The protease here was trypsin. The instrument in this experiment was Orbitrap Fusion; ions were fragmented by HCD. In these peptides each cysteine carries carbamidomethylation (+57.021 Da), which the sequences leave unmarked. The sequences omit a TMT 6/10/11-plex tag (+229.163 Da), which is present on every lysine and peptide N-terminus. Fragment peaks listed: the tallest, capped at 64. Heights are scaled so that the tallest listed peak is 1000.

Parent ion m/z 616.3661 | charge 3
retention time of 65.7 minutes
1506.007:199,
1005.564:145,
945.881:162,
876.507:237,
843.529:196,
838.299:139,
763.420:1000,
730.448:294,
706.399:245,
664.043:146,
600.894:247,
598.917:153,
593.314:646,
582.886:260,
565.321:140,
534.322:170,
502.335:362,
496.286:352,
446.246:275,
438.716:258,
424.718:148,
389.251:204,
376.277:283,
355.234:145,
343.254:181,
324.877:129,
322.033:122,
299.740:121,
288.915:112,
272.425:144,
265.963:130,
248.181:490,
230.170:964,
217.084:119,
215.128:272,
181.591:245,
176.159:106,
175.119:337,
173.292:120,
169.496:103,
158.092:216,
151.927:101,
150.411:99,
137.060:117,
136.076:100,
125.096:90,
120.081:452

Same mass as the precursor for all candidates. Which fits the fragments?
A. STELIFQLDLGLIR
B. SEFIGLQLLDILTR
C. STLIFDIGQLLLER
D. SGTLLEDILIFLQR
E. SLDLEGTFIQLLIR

(B)
Matching b and y ions: 1 for A, 10 for B, 1 for C, 1 for D and 1 for E.

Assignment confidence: high
Fragment annotation: 175.119 [y1 +R] | 389.251 [y3 +LT] | 502.335 [y4 +I] | 730.448 [y6 +LD] | 843.529 [y7 +L] | 446.246 [b2 +SE] | 593.314 [b3 +F] | 706.399 [b4 +I] | 763.420 [b5 +G] | 876.507 [b6 +L] | 158.092 [y1-NH3] | 534.322 [y9-NH3^2] | 565.321 [a3] | 355.234 [internal-LQL] | 120.081 [imm. F] | 230.170 [cleaved tag]